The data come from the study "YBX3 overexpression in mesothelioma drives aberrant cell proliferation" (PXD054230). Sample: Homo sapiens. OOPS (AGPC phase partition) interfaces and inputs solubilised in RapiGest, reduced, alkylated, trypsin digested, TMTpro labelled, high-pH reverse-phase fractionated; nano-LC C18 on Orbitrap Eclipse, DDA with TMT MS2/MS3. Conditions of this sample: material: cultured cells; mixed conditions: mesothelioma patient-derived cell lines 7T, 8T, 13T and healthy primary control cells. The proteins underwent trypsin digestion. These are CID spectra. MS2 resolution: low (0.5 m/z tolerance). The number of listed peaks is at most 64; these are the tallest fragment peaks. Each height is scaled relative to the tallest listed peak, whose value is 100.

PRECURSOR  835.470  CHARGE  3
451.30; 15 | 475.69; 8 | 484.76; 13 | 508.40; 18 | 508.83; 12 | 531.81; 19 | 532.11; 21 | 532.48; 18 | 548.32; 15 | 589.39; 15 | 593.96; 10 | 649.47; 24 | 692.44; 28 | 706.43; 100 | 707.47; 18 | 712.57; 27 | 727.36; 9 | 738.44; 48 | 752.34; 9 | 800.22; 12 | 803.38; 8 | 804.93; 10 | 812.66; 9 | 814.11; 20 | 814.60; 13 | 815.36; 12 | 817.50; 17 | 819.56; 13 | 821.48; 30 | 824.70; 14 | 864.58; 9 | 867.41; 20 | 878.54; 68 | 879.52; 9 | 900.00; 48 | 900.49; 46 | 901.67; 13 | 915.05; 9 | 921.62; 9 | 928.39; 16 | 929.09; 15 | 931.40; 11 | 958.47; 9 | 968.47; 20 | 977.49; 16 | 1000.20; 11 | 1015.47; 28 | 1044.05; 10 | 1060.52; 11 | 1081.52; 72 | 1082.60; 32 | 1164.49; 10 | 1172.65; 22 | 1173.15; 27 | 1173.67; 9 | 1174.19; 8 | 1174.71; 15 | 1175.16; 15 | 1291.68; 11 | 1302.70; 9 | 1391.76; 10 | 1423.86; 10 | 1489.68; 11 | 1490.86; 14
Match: [+304.2071]-NVAYDTLPIVVHGN[+0.9840]GPTK[+304.2071] (0.99)
Modified residues: a TMTpro tag on the N-terminus, deamidation on N14 and a TMTpro tag on K18 | Formula: C101[13C]14H184N24[15N]4O33 | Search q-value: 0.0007 | Protein's organism: Homo sapiens | Neutral mass: 2503.388 Da | Residues whose order the peaks leave open: V2-A3, P8-I9
Identified fragments:
451.30  y1
508.40  y7(2+)
589.39  b3
649.47  y3
706.43  y4
707.47  y4 13C
712.57  y11(2+)
752.34  b4
804.93  b12-H2O(2+)
814.11  b12(2+)
819.56  y13(2+)
821.48  y5
867.41  b5
878.54  y6
879.52  y6 13C
900.00  b14(2+)
928.39  b15(2+)
958.47  y15(2+)
968.47  b6
977.49  b16(2+)
1015.47  y7
1044.05  y17(2+)
1081.52  b7
1082.60  b7 13C
1291.68  b9
1423.86  y11